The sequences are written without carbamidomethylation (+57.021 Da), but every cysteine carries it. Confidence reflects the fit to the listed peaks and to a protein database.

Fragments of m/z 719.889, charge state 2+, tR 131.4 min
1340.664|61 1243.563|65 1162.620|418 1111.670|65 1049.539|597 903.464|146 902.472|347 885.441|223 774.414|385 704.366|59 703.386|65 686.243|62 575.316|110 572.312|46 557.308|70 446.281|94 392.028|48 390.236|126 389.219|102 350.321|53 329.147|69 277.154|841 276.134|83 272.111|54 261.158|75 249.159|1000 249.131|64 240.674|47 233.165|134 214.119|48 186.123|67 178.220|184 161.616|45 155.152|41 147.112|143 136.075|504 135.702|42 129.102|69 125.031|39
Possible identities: {"LYLFQAQEWLK": "high, 99%"}
Elemental formula: C71H103N15O17; Theoretical neutral mass: 1437.7656 Da; Bond coverage: 8 of 10; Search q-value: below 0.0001; Source protein: Integral membrane protein GPR180 (GPR180, Q86V85); Location: 71-81; Organism: Homo sapiens; Measured neutral mass: 1437.763 Da; Residues the ladder does not order: L1-Y2, W9-L10
Annotated peaks: y1 147.112, y3 446.281, y4 575.316, y5 703.386, y6 774.414, y7 902.472, y8 1049.539, y9 1162.620, b2 277.154, b3 390.236, y1-H2O 129.102, y4-H2O 557.308, y7-NH3 885.441, a2 249.159, internal LF-CO 233.165, internal LF 261.158, internal FQ 276.134, internal AQE 329.147, internal LFQ 389.219, imm. Y 136.075

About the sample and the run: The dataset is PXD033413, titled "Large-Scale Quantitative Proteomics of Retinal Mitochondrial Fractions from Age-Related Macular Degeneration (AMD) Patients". This sample is of Homo sapiens origin. Sample conditions: material: retinal pigment epithelium, organelle-enriched fraction; clinical group: early AMD (Minnesota Grading System stage 2). Proteins were proteolysed with trypsin. The peptides were measured on Orbitrap Fusion Lumos.